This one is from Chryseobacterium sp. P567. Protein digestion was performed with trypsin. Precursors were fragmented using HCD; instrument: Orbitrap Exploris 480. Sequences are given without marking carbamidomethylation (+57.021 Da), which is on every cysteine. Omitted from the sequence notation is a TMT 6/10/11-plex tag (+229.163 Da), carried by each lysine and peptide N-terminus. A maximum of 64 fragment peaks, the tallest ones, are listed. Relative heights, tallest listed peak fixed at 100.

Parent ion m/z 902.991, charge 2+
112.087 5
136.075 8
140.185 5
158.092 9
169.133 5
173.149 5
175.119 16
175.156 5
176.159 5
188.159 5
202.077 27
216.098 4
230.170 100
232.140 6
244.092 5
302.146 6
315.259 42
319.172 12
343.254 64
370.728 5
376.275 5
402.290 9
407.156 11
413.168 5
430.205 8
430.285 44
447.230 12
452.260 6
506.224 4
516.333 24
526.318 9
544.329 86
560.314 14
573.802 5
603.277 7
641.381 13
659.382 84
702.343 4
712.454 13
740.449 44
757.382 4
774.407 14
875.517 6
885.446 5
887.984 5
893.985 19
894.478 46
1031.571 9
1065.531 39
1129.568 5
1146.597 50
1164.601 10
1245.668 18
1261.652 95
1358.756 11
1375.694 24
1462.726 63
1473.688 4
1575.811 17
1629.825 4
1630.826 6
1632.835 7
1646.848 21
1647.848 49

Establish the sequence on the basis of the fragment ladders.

The uncharged mass of the precursor at m/z 902.991 (2+) is 1803.967 Da.

y ladder, read from the C-terminal end, beginning with water plus a proton (19.018):
y1 175.119: +156.101 = R
y2 232.140: +57.021 = G
y3 319.172: +87.032 = S
y4 447.230: +128.058 = Q
y5 560.314: +113.084 = L/I
y6 659.382: +99.068 = V
y7 774.407: +115.025 = D
y9 1065.531: +291.124 = a gap that fits Q + Y (order open)
y10 1164.601: +99.070 = V
y11 1261.652: +97.051 = P
y12 1375.694: +114.042 = N
y13 1462.726: +87.032 = S
Going from the last y ion to the whole peptide (MH+): 342.25 = L/I with the terminal +229.16

We read the b series from the N-terminus, starting from a proton (1.007):
b1 343.254: +342.247 = L/I with the terminal +229.16
b2 430.285: +87.031 = S
b3 544.329: +114.044 = N
b4 641.381: +97.052 = P
b5 740.449: +99.068 = V
b7 1031.571: +291.122 = a gap that fits Q + Y (order open)
b8 1146.597: +115.026 = D
b9 1245.668: +99.071 = V
b10 1358.756: +113.088 = L/I

From these steps alone: LSNPV[291.122]DVLQSGR. Read L as L or I.

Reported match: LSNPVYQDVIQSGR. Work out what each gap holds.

291.122 Da is YQ, whose residues add up to 291.122.
Its calculated mass is 1803.968 Da, and the precursor gives 1803.967.

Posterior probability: 99%
Peak assignments: 230.170 intact tag; 1261.652 y11; 544.329 b3; 659.382 y6; 343.254 b1; 1462.726 y13; 1146.597 b8; 894.478 precursor-NH3^2+; 740.449 b5; 430.285 b2; 315.259 a1; 1065.531 y9; 1375.694 y12; 516.333 a3; 893.985 precursor-H2O^2+; 1245.668 b9; 175.119 y1; 774.407 y7; 560.314 y5; 712.454 a5; 641.381 b4; 447.230 y4; 319.172 y3; 1358.756 b10; 407.156 int YQD; 1164.601 y10; 1031.571 b7; 526.318 b3-H2O; 402.290 a2; 158.092 y1-NH3; 136.075 immonium Y; 430.205 y4-NH3; 603.277 int PVYQD; 232.140 y2; 302.146 y3-NH3; 112.087 immonium R-NH3; 573.802 y10-H2O^2+; 885.446 y8-NH3; 244.092 int QD; 1129.568 b8-NH3; 757.382 y7-NH3; 216.098 int QS; 702.343 int PVYQDV; 506.224 int VYQD